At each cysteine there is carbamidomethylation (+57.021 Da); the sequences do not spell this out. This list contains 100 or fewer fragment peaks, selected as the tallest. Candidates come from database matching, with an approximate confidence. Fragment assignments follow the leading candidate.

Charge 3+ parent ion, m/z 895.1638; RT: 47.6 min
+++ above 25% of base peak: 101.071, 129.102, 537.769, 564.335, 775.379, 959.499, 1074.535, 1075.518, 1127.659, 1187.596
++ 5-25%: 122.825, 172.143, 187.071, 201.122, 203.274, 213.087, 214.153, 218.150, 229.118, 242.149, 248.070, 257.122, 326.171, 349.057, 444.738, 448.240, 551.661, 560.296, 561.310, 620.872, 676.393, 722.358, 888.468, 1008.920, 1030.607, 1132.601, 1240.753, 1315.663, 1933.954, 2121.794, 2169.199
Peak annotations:
218.150 → y2
448.240 → y4
1030.607 → y9
1127.659 → y10
564.335 → y10^2+
1240.753 → y11
620.872 → y11^2+
560.296 → b4
775.379 → b6
888.468 → b7
444.738 → b7^2+
959.499 → b8
1074.535 → b9
537.769 → b9^2+
1187.596 → b10
1315.663 → b11
722.358 → b12^2+
129.102 → y1-H2O
201.122 → y2-NH3
676.393 → y12-NH3^2+
187.071 → int. AD
213.087 → int. PD
214.153 → int. QL-CO
229.118 → int. DL
242.149 → int. QL
257.122 → int. QQ
326.171 → int. LPD
101.071 → Imm-Q
Proposed sequence: RQFQSQLADLQQLPDILKITEAK
Reliability: 0.99
Mass error: -0.3 ppm
Backbone bonds with an ion: 12 of 22
From protein: Outer dense fiber protein 2 (ODF2, Q5BJF6)
Residues: 587-609
Observed mass: 2682.470 Da
Order not fixed by the main ion series: R1-Q4, S5-Q6, D15-I19, T20-E21, A22-K23

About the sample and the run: Taxonomy: Homo sapiens. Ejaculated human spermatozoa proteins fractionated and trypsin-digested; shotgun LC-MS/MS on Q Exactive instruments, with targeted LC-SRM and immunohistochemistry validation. Sample conditions: material: ejaculated spermatozoa. Proteolytic enzyme: trypsin. How were the ions fragmented? By HCD.